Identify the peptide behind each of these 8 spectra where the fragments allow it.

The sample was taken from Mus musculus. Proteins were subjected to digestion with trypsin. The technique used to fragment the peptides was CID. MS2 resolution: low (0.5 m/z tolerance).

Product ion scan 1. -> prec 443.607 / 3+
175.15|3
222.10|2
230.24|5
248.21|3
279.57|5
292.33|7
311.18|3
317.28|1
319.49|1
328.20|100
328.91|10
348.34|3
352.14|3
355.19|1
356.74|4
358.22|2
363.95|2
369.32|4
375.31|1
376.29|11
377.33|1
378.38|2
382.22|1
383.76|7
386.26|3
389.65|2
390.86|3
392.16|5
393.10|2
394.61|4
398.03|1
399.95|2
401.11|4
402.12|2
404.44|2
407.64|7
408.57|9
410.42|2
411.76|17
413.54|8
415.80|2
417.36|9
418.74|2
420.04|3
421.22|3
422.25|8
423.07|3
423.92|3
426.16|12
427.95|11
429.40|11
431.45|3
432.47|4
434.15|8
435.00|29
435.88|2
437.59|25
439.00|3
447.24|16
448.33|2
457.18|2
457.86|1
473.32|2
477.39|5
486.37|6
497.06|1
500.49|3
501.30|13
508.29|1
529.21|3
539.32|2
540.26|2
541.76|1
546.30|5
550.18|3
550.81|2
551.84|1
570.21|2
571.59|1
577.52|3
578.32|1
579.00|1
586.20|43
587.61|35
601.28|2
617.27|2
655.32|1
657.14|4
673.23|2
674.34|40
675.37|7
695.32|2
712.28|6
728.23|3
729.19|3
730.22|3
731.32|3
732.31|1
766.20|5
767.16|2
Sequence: (tmt)-GRPN(deam)GAVAK(tmt)
Confidence in the match: 0.98
Modifications: a TMT 6/10/11-plex tag on the N-terminus, deamidation on N4 and a TMT 6/10/11-plex tag on K9; Matched intensity: 36%; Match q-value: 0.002
Assigned peaks: 376.29 y1 +K(tmt) | 447.24 y2 +A | 546.30 y3 +V | 617.27 y4 +A | 674.34 y5 +G | 328.20 b4^2 | 712.28 b5 +G | 426.16 b2-NH3 | 437.59 p-H2O^3 | 377.33 y1 isotope | 448.33 y2 isotope | 675.37 y5 isotope

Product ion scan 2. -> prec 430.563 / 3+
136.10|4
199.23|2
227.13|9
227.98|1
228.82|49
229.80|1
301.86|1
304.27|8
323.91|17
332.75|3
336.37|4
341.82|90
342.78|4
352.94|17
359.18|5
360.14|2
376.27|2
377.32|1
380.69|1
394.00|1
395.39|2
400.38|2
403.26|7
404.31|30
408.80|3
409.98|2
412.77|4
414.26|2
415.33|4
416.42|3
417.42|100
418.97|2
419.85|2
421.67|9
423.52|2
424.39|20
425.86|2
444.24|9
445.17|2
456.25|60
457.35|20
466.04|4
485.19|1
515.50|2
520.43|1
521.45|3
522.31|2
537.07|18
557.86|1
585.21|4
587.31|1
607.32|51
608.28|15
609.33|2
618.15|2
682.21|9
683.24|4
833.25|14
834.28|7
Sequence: (tmt)-DVYPEPPSR at M+1
Confidence in the match: 0.99
Modifications: a TMT 6/10/11-plex tag on the N-terminus; Matched intensity: 72%; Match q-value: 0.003
Assigned peaks: 359.18 y3 +PSR | 456.25 y4 +P | 228.82 y4^2 | 585.21 y5 +E | 682.21 y6 +P | 341.82 y6^2 | 444.24 b2 +(tmt)-DV | 607.32 b3 +Y | 304.27 b3^2 | 352.94 b4^2 +P | 417.42 b5^2 +E | 332.75 y6-H2O^2 | 424.39 p-H2O^3 | 136.10 imm(Y) | 360.14 y3 isotope | 445.17 b2 isotope | 457.35 y4 isotope | 608.28 b3 isotope | 683.24 y6 isotope

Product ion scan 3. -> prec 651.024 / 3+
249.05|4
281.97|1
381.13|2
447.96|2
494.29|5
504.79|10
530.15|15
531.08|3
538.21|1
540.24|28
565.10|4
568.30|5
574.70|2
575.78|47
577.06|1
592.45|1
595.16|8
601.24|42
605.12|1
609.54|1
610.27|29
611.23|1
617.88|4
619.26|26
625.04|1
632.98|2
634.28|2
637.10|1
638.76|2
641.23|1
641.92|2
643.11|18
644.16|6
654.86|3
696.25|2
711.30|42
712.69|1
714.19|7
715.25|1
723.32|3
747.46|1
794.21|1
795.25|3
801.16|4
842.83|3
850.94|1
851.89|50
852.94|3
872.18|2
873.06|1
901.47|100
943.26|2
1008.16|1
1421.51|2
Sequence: (tmt)-YAIC(cam)SALAASALPALVM
Confidence in the match: 0.90
Modifications: a TMT 6/10/11-plex tag on the N-terminus and carbamidomethylation on C4; Matched intensity: 79%; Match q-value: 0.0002
Assigned peaks: 249.05 y2 +VM | 530.15 y5 +PAL | 643.11 y6 +L | 714.19 y7 +A | 801.16 y8 +S | 872.18 y9 +A | 504.79 b7^2 | 540.24 b8^2 +A | 575.78 b9^2 +A | 619.26 b10^2 +S | 654.86 b11^2 +A | 711.30 b12^2 +L | 795.25 b14^2 +PA | 851.89 b15^2 +L | 901.47 b16^2 +V | 696.25 y7-H2O | 610.27 b10-H2O^2 | 842.83 b15-H2O^2 | 644.16 y6 isotope | 715.25 y7 isotope | 873.06 y9 isotope

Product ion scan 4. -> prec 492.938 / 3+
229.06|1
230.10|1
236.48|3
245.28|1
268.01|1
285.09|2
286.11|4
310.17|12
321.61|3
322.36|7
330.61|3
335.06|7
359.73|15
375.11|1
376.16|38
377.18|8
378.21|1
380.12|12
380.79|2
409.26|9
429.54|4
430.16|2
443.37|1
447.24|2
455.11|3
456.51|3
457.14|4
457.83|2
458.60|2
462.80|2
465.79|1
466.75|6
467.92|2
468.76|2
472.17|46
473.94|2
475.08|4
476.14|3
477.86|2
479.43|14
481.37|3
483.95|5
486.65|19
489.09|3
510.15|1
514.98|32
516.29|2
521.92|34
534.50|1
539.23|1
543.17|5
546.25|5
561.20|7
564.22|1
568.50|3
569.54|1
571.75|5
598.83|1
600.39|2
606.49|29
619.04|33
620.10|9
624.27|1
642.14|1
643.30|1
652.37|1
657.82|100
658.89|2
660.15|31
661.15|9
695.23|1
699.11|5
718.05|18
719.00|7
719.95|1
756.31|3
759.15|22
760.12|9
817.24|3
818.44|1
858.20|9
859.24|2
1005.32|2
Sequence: (tmt)-PFSVVVFHC(cam)R
Confidence in the match: 0.99
Modifications: a TMT 6/10/11-plex tag on the N-terminus and carbamidomethylation on C9; Matched intensity: 44%; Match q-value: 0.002
Assigned peaks: 472.17 y3 +HC(cam)R | 236.48 y3^2 | 619.04 y4 +F | 310.17 y4^2 | 718.05 y5 +V | 359.73 y5^2 | 817.24 y6 +V | 409.26 y6^2 | 473.94 b2 +(tmt)-PF | 561.20 b3 +S | 660.15 b4 +V | 759.15 b5 +V | 380.12 b5^2 | 858.20 b6 +V | 429.54 b6^2 | 571.75 b8^2 +FH | 543.17 b3-H2O | 486.65 p-H2O^3 | 620.10 y4 isotope | 661.15 b4 isotope | 719.00 y5 isotope | 760.12 b5 isotope | 818.44 y6 isotope | 859.24 b6 isotope

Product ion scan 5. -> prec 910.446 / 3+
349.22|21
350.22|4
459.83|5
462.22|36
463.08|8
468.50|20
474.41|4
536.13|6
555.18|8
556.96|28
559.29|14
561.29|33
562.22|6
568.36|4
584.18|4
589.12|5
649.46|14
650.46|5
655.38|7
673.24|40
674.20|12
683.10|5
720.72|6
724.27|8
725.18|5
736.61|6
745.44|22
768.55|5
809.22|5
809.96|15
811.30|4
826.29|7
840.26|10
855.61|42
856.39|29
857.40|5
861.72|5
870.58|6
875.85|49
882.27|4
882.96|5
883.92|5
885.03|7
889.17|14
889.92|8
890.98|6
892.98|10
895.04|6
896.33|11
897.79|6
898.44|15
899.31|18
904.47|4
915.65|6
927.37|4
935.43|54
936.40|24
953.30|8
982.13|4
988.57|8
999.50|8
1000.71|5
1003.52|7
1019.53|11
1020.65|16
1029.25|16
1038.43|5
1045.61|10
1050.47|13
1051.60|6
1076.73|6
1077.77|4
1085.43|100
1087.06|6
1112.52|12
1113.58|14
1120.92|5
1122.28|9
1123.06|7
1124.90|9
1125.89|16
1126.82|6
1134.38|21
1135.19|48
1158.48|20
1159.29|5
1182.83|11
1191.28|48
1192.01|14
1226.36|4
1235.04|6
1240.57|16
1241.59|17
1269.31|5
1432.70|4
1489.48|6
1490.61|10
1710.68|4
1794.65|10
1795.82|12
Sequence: (tmt)-TDLNPDNLQGGD(-h2o)DLDPNYVLSSR
Confidence in the match: 0.45
Alternatives: (tmt)-TDLNPDNLQGGDD(-h2o)LDPNYVLSSR [0.45]
Positional isomers that this scan does not fully resolve.
Assigned peaks for the first candidate: 349.22 y3 +SSR | 462.22 y4 +L | 561.29 y5 +V | 724.27 y6 +Y | 935.43 y8 +PN | 468.50 y8^2 | 1050.47 y9 +D | 1432.70 y13 | 745.44 y14^2 +G | 1029.25 y19^2 | 559.29 b3 +(tmt)-TDL | 673.24 b4 +N | 999.50 b7 +PDN | 1112.52 b8 +L | 556.96 b8^2 | 1240.57 b9 +Q | 649.46 b10^2 +G | 840.26 b14^2 | 1794.65 b15 +D | 897.79 b15^2 | 1003.52 b17^2 +PN | 1085.43 b18^2 +Y | 1191.28 b20^2 +VL | 655.38 b4-H2O | 350.22 y3 isotope | 463.08 y4 isotope | 562.22 y5 isotope | 674.20 b4 isotope | 936.40 y8 isotope | 1051.60 y9 isotope | 1795.82 b15 isotope

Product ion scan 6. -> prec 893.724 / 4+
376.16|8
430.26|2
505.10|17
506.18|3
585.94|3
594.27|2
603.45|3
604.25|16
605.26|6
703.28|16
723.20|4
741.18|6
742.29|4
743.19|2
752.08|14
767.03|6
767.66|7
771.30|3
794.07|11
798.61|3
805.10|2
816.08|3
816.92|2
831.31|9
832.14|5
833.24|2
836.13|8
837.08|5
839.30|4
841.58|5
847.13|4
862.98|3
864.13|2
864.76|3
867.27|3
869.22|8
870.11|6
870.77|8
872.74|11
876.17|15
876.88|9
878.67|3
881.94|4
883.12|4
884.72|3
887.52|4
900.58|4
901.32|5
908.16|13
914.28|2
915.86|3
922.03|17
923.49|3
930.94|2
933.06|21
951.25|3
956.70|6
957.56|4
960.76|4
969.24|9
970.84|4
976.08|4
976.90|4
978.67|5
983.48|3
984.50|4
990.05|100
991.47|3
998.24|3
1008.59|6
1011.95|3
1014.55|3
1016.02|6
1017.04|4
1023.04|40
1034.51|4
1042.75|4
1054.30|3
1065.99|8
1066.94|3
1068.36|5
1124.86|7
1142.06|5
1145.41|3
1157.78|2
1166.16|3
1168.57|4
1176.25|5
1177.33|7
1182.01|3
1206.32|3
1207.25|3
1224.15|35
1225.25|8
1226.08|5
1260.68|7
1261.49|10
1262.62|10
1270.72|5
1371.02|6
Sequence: (tmt)-ETGSVAAVILVHC(cam)GQLSDSEEQSLQVVEK(tmt) at M+1
Confidence in the match: 0.85
Modifications: a TMT 6/10/11-plex tag on the N-terminus, carbamidomethylation on C13 and a TMT 6/10/11-plex tag on K29; Matched intensity: 31%; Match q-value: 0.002
Assigned peaks: 376.16 y1 +K(tmt) | 505.10 y2 +E | 831.31 y5 +QVV | 990.05 y25^3 | 876.17 b15^2 | 933.06 b16^2 +L | 1261.49 b22-H2O^2 | 604.25 y3 or b4 | 703.28 y4 or b5 | 506.18 y2 isotope | 832.14 y5 isotope

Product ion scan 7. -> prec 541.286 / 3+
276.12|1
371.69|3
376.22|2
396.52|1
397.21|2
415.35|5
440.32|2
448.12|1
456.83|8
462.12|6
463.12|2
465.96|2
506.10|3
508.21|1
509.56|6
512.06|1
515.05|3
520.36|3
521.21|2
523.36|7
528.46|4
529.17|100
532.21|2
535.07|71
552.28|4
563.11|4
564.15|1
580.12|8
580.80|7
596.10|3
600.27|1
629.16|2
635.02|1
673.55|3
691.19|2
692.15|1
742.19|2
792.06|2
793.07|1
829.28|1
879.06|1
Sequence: (tmt)-LDGNLSTQTGETR at M+1
Confidence in the match: 0.95
Modifications: a TMT 6/10/11-plex tag on the N-terminus; Matched intensity: 35%; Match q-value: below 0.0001
Assigned peaks: 462.12 y4 | 563.11 y5 +T | 691.19 y6 +Q | 515.05 b3 +(tmt)-LDG | 829.28 b6 +NLS | 580.12 b9^2 +TQT | 535.07 p-H2O^3 | 463.12 y4 isotope | 564.15 y5 isotope | 692.15 y6 isotope

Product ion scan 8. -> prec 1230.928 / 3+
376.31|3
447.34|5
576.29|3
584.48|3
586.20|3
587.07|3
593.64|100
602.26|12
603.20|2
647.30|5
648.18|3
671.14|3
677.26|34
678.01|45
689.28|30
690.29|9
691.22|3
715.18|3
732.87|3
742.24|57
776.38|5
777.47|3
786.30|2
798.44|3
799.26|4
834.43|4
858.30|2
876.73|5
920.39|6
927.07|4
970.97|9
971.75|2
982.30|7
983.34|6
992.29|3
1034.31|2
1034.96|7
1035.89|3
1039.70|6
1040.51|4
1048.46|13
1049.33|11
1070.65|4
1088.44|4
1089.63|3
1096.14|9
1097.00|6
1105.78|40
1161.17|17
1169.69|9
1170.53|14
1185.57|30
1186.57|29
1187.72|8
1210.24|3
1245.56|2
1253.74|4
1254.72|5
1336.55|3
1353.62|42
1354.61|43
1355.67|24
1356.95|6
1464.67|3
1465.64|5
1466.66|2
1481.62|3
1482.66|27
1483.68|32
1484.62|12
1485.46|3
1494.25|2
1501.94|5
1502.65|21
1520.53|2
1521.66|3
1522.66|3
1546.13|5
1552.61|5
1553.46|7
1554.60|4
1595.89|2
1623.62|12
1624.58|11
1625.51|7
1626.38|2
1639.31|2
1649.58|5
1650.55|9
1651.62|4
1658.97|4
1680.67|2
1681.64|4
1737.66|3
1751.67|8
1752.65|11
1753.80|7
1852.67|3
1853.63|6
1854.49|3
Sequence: (tmt)-GEGESPPVN(-nh3)GTDEAAGATGDAIEPAPPSQEAEAK(tmt)
Confidence in the match: 0.40
Assigned peaks: 376.31 y1 +K(tmt) | 447.34 y2 +A | 576.29 y3 +E | 647.30 y4 +A | 776.38 y5 +E | 1088.44 y8 +PSQ | 1185.57 y9 +P | 593.64 y9^2 | 1353.62 y11 +PA | 677.26 y11^2 | 1482.66 y12 +E | 742.24 y12^2 | 1595.89 y13 +I | 970.97 y17^2 | 1105.78 y21^2 | 1170.53 y22^2 +E | 602.26 b4 | 689.28 b5 +S | 786.30 b6 +P | 1481.62 b13 | 1552.61 b14 +A | 1623.62 b15 +A | 1680.67 b16 +G | 1751.67 b17 +A | 1048.46 b21^2 | 1169.69 b23^2 +IE | 1465.64 y12-NH3 | 1096.14 b22-H2O^2 | 1161.17 y22-H2O^2 or b23-NH3^2 | 603.20 b4 isotope | 690.29 b5 isotope | 777.47 y5 isotope | 1089.63 y8 isotope | 1466.66 y12-NH3 isotope | 1624.58 b15 isotope